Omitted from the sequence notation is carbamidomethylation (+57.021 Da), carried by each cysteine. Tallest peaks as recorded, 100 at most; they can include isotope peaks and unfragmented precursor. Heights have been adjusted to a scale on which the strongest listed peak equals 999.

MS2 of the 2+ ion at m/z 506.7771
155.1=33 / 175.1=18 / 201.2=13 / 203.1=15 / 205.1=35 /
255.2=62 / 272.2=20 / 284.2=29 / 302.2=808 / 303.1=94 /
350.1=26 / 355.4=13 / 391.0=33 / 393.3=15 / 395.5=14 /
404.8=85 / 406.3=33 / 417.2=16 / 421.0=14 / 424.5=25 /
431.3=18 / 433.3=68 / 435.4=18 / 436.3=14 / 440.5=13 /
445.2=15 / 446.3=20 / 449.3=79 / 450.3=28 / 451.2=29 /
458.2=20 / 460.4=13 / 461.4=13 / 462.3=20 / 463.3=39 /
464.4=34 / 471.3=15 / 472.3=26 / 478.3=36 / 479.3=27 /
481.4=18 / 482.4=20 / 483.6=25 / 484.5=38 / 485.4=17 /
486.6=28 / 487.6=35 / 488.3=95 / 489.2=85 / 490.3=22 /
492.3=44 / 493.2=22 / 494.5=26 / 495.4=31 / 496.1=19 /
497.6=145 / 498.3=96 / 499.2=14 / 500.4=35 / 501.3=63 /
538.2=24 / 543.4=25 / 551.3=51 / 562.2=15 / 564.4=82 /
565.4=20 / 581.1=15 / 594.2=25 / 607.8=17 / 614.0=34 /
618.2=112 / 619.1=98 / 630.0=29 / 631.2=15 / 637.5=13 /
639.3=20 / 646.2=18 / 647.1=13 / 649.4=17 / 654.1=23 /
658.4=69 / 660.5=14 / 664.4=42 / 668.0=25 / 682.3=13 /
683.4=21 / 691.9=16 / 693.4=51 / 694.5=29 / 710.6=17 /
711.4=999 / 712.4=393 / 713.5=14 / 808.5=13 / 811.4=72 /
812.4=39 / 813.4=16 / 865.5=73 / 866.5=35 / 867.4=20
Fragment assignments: y(2) +GE (205.1), y(3) +P (302.2), y(4) +F (449.3), b(4) (451.2), b(5) +L (564.4), b(6) +F (711.4), b(7)++ +P (404.8), b(8) +G (865.5), y(3)-H2O (284.2), b(4)-H2O (433.3), b(6)-H2O (693.4), a(6) (683.4), p-H2O++ (497.6), y(4) M+1 (450.3), b(5) M+1 (565.4), b(6)-H2O M+1 (694.5), b(6) M+1 (712.4), b(8) M+1 (866.5)
Candidate: VTLHLFPGE (prob. 0.99)
Modifications: none | Molecular formula: C48H73N11O13 | Matched intensity: 55% | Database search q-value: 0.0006 | Neutral mass: 1011.540 Da | Residues the ladder does not order: V1-H4

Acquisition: Sample conditions: run type: standard; material: synthetic tryptic peptide pool. Acquisition details: instrument Orbitrap Fusion ETD, fragmentation CID. Fragment masses are of low resolution, good to about 0.5 m/z. The sample consists of synthetic peptides.